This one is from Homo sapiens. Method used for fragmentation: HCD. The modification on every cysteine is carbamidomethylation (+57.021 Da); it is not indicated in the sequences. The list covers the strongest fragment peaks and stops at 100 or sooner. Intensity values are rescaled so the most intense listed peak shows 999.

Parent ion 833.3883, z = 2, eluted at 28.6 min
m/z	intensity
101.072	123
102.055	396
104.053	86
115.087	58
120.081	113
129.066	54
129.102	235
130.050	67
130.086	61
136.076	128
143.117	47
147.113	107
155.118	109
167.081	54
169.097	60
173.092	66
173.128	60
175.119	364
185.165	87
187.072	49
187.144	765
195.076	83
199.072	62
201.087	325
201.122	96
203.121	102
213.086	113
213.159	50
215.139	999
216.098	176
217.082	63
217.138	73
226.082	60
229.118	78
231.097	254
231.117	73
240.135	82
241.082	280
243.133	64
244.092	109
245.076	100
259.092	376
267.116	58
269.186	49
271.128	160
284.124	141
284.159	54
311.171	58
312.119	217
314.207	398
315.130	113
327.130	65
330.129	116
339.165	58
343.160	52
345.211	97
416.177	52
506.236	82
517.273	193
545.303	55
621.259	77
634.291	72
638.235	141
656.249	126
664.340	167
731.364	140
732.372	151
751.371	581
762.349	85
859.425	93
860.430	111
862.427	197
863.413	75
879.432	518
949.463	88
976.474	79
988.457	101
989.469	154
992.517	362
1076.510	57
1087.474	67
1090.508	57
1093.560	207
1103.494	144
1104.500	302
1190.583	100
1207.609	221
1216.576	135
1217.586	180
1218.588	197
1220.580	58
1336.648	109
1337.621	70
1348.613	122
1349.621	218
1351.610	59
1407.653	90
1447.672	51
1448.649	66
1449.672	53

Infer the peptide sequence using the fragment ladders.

A precursor at m/z 833.3883 with charge 2+ means a neutral mass of 1664.762 Da.

The y series goes from the C-terminus, and its starting value is water plus a proton (19.018):
y(n) 517.273: +498.255 = a stretch that the mass alone does not identify
y(n) 664.340: +147.067 = F
y(n) 751.371: +87.031 = S
y(n) 879.432: +128.061 = Q
y(n) 992.517: +113.085 = L/I
y(n) 1093.560: +101.043 = T
y(n) 1207.609: +114.049 = N
y(n) 1336.648: +129.039 = E
MH+ exceeds the last y ion by 329.12, corresponding to a stretch that the mass alone does not identify

b ions in order from the N-terminus, measured from a proton (1.007):
b2 259.092: +258.085 = a gap consistent with E + E
b3 330.129: +71.037 = A

The steps fix <258.085>AENTLQSF<498.255>, where a mass stands for residues that they leave open. Each L may be isoleucine.

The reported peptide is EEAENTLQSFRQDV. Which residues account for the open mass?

- EE: calculated 258.085, observed 258.085
- RQDV: calculated 498.255, observed 498.255
Calculated mass 1664.764 Da; observed 1664.762 Da.

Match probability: 0.99
Identified fragments: 751.371 is y6; 879.432 is y7; 102.055 is a1; 259.092 is b2; 992.517 is y8; 241.082 is b2-18; 231.097 is a2; 1207.609 is y10; 312.119 is b3-18; 1093.560 is y9; 517.273 is y4; 664.340 is y5; 656.249 is b6-18; 101.072 is imm. Q; 330.129 is b3; 120.081 is imm. F; 315.130 is int(AEN); 1336.648 is y11; 1190.583 is y10-17; 343.160 is y3-18; 416.177 is int(AENT)